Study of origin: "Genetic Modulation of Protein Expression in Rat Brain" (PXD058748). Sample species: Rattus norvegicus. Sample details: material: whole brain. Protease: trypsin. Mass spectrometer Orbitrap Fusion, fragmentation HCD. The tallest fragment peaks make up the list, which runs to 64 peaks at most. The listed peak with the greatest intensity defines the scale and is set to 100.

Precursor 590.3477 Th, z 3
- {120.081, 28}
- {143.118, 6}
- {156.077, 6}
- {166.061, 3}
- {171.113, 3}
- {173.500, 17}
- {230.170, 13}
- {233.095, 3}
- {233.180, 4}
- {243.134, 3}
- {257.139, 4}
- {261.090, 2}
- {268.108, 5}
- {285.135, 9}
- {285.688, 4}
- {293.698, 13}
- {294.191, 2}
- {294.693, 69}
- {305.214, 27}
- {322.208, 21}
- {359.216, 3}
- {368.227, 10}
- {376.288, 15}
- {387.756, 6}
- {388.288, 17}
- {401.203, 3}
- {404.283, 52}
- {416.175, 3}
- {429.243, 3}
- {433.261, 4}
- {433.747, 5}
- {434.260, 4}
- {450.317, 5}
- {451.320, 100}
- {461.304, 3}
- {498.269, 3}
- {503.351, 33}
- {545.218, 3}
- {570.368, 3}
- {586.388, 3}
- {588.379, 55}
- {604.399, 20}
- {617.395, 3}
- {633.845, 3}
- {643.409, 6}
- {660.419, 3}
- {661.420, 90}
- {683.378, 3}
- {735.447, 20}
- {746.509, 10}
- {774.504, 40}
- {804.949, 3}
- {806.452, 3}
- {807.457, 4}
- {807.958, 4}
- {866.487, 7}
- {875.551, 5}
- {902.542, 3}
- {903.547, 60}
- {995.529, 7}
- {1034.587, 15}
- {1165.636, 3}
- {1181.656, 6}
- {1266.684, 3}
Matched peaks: 451.320 [y1 +K[TMTpro]], 866.487 [y5], 433.747 [y5^2], 995.529 [y6 +E], 498.269 [y6^2], 661.420 [b3 +[TMTpro]-SLR], 774.504 [b4 +L], 387.756 [b4^2], 903.547 [b5 +E], 643.409 [b3-H2O], 322.208 [b3-H2O^2], 416.175 [internal EQSA], 305.214 [cleaved tag]
Candidates:
1. [TMTpro]-SLRLEEQSAK[TMTpro], 30%
2. none of these, 70%